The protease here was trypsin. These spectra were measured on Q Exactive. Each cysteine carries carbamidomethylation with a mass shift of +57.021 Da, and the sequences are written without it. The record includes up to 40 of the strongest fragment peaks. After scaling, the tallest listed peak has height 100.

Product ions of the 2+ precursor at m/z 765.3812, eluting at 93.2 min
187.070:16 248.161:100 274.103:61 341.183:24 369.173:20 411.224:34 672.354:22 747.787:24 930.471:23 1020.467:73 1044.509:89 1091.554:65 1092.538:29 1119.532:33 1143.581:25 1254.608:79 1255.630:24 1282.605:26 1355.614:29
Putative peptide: unknown
Measured neutral mass: 1528.748 Da